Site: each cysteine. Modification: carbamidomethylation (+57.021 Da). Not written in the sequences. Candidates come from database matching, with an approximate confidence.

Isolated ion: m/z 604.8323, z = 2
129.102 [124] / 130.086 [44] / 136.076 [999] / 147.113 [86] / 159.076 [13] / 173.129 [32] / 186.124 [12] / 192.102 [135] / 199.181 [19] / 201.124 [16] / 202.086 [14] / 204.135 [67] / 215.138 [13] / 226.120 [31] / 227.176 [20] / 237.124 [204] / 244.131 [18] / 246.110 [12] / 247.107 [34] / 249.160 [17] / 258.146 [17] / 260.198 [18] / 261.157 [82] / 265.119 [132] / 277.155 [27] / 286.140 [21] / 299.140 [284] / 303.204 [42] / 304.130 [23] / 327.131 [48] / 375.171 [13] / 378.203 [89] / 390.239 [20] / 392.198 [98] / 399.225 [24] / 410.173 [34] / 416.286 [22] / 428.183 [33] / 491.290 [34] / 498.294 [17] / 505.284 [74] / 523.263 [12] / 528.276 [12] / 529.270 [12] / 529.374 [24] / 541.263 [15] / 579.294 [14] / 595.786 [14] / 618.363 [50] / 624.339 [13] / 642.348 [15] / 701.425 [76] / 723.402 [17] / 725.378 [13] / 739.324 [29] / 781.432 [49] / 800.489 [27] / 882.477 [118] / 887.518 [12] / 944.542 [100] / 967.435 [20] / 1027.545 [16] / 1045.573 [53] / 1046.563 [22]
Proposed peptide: YTGSVGDLLVGK
Posterior probability: 0.99
PTMs: none
Monoisotopic mass: 1207.6449 Da
Mass error: +4.3 ppm
Bond coverage: 9 of 11
Precursor neutral mass: 1207.650 Da
Stretches of unproven order: Y1-T2, G6-D7
Annotated peaks:
129.102 [124] [y1-H2O] / 130.086 [44] [y1-NH3] / 136.076 [999] [Imm-Y] / 147.113 [86] [y1] / 159.076 [13] [TG internal] / 173.129 [32] [?] / 186.124 [12] [y2-H2O] / 192.102 [135] [?] / 199.181 [19] [LL-CO internal] / 201.124 [16] [?] / 202.086 [14] [?] / 204.135 [67] [y2] / 215.138 [13] [?] / 226.120 [31] [GSV-H2O internal] / 227.176 [20] [LL internal] / 237.124 [204] [a2] / 244.131 [18] [GSV internal] / 246.110 [12] [TGS internal] / 247.107 [34] [b2-H2O] / 249.160 [17] [?] / 258.146 [17] [?] / 260.198 [18] [?] / 261.157 [82] [?] / 265.119 [132] [b2] / 277.155 [27] [?] / 286.140 [21] [GDL internal] / 299.140 [284] [?] / 303.204 [42] [y3] / 304.130 [23] [b3-H2O] / 327.131 [48] [?] / 375.171 [13] [?] / 378.203 [89] [?] / 390.239 [20] [?] / 392.198 [98] [?] / 399.225 [24] [GDLL internal] / 410.173 [34] [?] / 416.286 [22] [y4] / 428.183 [33] [?] / 491.290 [34] [?] / 498.294 [17] [?] / 505.284 [74] [?] / 523.263 [12] [?] / 528.276 [12] [?] / 529.270 [12] [?] / 529.374 [24] [y5] / 541.263 [15] [?] / 579.294 [14] [?] / 595.786 [14] [?] / 618.363 [50] [?] / 624.339 [13] [?] / 642.348 [15] [?] / 701.425 [76] [y7] / 723.402 [17] [?] / 725.378 [13] [?] / 739.324 [29] [?] / 781.432 [49] [?] / 800.489 [27] [y8] / 882.477 [118] [?] / 887.518 [12] [y9] / 944.542 [100] [y10] / 967.435 [20] [?] / 1027.545 [16] [?] / 1045.573 [53] [?] / 1046.563 [22] [?]
Probably co-isolated: YYTYLIMNK, charge 2, m/z 604.81; its peaks: y2 261.157, y3 392.198, b3 428.183, y4 505.284, y5 618.363, y6 781.432, y7 882.477

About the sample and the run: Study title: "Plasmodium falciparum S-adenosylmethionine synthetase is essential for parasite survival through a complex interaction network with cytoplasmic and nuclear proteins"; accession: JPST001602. Sample conditions: organism: Plasmodium falciparum; strain: NF54; extract: streptavidin pull-down of biotinylated proteins; method: nanoLC-MS/MS Orbitrap Exploris 480 DDA positive mode. Proteolysis was carried out with trypsin. These are HCD spectra.